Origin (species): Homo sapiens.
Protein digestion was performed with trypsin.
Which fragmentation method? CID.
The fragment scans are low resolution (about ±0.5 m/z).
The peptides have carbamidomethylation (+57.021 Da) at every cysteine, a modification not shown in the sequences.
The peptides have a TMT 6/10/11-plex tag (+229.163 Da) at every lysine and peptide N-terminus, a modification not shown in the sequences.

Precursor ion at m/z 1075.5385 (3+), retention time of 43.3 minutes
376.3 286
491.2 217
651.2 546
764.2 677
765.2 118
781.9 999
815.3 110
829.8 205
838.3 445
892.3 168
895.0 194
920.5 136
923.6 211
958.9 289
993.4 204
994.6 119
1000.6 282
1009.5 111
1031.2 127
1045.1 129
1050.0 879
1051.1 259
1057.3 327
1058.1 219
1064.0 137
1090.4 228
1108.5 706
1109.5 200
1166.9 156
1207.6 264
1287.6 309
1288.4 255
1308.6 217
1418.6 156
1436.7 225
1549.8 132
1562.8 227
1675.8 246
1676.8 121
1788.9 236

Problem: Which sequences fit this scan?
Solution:
#1 PETSFEENDGNIILGATVDTQLCDK (confident)

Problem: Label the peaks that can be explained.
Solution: 376.3 = y1 | 491.2 = y2 | 651.2 = y3 | 764.2 = y4 | 765.2 = y4 M+1 | 781.9 = b12++ | 838.3 = b13++ | 892.3 = y5 | 895.0 = b14++ | 920.5 = b6 | 923.6 = b15++ | 958.9 = b16++ | 993.4 = y6 | 1000.6 = b17-H2O++ | 1009.5 = b17++ | 1050.0 = b18-H2O++ | 1090.4 = y7-H2O | 1108.5 = y7 | 1109.5 = y7 M+1 | 1166.9 = b20++ | 1207.6 = y8 | 1287.6 = b22++ | 1308.6 = y9 | 1418.6 = y11-H2O | 1436.7 = y11 | 1549.8 = y12 | 1562.8 = b12 | 1675.8 = b13 | 1676.8 = b13 M+1 | 1788.9 = b14

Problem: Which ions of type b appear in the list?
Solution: b6, b12, b13, b14, b15, b16, b17, b20 and b22.

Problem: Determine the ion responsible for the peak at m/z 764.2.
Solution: That's y4 at m/z 764.2, in other words the last 4 residues (LCDK), charge 1+.

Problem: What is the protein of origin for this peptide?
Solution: Liprin-beta-1 (PPFIBP1, Q86W92), residues 431 to 455.